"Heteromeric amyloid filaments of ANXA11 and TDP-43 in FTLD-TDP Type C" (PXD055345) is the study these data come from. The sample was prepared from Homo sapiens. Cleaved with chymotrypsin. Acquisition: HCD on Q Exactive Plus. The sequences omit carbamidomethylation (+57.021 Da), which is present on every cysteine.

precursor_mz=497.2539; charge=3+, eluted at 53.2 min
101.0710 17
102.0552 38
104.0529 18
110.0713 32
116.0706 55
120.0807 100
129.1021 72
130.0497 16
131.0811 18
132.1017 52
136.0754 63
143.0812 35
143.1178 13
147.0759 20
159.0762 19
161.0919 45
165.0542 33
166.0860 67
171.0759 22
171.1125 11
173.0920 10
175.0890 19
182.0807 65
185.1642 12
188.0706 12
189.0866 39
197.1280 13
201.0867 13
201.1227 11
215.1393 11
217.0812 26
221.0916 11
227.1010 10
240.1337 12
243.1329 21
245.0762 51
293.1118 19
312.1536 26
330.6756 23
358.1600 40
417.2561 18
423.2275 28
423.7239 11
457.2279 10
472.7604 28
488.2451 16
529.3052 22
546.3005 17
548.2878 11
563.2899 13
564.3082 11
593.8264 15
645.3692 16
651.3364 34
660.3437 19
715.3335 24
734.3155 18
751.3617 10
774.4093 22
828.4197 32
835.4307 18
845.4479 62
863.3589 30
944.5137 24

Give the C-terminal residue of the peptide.
N, that is, asparagine.

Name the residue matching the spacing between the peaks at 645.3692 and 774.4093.
For a gap of 129.0401, the match is glutamate (E), with residue mass 129.0426.

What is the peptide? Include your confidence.
STDELVAEVEKRN
How sure: firm

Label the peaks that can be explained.
417.26,y3+
546.30,y4+
645.37,y5+
774.41,y6+
845.45,y7+
423.23,y7++
944.51,y8+
472.76,y8++
529.31,y9++
593.83,y10++
651.34,y11++
189.09,b2+
828.42,y7-NH3+
171.08,b2-H2O+
161.09,a2+
358.16,internal-DEL
457.23,internal-DELV
102.06,E immonium